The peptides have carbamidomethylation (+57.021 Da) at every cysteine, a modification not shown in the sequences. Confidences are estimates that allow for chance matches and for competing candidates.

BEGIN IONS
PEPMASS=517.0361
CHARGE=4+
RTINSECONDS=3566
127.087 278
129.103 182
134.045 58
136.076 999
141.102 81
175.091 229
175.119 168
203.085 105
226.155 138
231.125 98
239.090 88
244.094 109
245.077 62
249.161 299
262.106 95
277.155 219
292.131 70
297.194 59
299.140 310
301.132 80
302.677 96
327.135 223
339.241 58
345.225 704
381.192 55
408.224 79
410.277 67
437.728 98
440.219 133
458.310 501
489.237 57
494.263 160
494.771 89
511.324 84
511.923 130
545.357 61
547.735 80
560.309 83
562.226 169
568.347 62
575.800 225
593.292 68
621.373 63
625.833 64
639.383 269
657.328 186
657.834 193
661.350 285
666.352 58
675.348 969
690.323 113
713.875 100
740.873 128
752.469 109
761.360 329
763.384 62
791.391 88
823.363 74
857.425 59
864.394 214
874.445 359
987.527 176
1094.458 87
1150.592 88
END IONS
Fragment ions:
136.076: immonium Y
874.445: y7+
761.360: y6+
639.383: b6+
575.800: y9++
657.834: y10++ 13C
657.328: y10++
987.527: y8+
562.226: y4+
494.263: y8++
440.219: LYY internal
690.323: y5+
752.469: b7+
244.094: y2-H2O+
713.875: y11++
437.728: y7++
262.106: y2+
1150.592: y9+
511.324: b5+
141.102: a2+
410.277: b4+
621.373: b6-H2O+
245.077: y2-NH3+
568.347: PKLTQ internal
297.194: b3+
857.425: y7-NH3+
134.045: y1+
339.241: PKL internal
Sequence: APKLTQLYYLLAKHYQD
Confidence: very strong
Close rivals: none
Modifications: none | Precursor mass error: +5.3 ppm | Matched intensity: 41% | Cleavages seen: 13 of 16 | Residues whose order the peaks leave open: A1-K3, H14-Y15

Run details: The sample material stems from Homo sapiens. Fragmentation method: HCD.